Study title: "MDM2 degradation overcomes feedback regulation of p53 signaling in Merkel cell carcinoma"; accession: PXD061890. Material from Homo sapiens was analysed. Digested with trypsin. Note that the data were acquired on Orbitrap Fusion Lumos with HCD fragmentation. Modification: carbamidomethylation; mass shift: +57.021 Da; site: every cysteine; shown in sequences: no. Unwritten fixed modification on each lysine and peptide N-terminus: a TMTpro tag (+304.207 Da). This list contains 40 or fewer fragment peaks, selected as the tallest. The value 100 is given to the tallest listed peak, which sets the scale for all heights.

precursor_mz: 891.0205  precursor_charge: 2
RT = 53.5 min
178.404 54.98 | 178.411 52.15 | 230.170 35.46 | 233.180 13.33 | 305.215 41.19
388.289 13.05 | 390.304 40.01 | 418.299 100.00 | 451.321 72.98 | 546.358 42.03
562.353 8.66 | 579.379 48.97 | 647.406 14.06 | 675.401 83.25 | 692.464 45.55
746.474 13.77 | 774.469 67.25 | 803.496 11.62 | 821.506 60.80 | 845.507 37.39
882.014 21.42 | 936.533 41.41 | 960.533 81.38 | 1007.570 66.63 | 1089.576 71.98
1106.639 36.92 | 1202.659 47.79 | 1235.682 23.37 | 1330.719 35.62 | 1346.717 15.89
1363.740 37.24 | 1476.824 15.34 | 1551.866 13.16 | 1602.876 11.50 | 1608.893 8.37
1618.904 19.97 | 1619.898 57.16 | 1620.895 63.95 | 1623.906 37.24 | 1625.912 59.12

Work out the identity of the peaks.
305.215	intact tag
390.304	a1
418.299	b1
451.321	y1
546.358	b2
562.353	y2-NH3
579.379	y2
647.406	a3
675.401	b3
692.464	y3
746.474	a4
774.469	b4
803.496	y4-H2O
821.506	y4
845.507	b5
882.014	p-H2O²⁺
936.533	y5
960.533	b6
1007.570	y6
1089.576	b7
1106.639	y7
1202.659	b8
1235.682	y8
1330.719	b9
1346.717	y9-NH3
1363.740	y9

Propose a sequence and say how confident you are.
IQEVADELQK
Confidence: secure, 99%

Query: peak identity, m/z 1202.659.
What appears at m/z 1202.659 is b8, namely the first 8 residues (IQEVADEL), charge 1+.

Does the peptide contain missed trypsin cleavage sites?
No missed cleavages.

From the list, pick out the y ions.
y1, y2, y3, y4, y5, y6, y7, y8 and y9.